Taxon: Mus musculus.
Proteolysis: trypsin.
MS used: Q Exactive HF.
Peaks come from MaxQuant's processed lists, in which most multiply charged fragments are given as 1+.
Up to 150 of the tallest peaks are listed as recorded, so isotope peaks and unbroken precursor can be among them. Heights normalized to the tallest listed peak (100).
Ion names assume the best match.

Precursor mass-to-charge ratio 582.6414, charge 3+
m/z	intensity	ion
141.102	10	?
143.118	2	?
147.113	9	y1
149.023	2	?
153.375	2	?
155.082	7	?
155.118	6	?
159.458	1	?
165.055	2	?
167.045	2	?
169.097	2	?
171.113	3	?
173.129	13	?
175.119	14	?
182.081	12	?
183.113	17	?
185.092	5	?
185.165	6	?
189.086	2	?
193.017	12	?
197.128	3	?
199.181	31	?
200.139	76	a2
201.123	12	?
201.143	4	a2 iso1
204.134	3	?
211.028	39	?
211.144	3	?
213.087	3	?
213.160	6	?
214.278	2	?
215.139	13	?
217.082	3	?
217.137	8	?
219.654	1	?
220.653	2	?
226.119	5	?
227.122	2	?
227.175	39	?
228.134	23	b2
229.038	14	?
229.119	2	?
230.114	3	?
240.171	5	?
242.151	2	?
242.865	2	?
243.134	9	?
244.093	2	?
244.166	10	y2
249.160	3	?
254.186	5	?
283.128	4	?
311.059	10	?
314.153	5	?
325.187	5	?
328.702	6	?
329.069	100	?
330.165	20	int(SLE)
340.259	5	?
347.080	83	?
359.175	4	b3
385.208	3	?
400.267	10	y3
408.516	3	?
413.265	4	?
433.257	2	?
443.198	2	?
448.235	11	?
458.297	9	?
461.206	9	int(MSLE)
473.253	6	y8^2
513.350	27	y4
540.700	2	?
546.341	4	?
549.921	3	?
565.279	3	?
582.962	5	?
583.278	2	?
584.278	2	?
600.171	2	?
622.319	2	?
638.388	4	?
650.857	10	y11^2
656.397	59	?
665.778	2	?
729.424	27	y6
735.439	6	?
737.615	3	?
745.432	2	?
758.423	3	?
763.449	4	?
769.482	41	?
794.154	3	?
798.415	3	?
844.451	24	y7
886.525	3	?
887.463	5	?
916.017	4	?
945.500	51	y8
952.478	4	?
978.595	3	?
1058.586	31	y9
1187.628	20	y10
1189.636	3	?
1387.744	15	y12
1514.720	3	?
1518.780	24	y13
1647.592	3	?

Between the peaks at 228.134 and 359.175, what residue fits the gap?
The observed gap, 131.041, agrees with the residue mass of methionine (M), 131.040.

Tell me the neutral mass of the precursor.
Applying (m/z − 1.00728) × 3 yields 1744.902 Da.

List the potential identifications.
NLMSLELTDTDIRPK
Assignment confidence: 0.99
Alternatives: n/a

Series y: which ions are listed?
y1, y2, y3, y4, y6, y7, y8, y9, y10, y11, y12 and y13.

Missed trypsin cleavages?
Zero.

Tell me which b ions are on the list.
b2 and b3.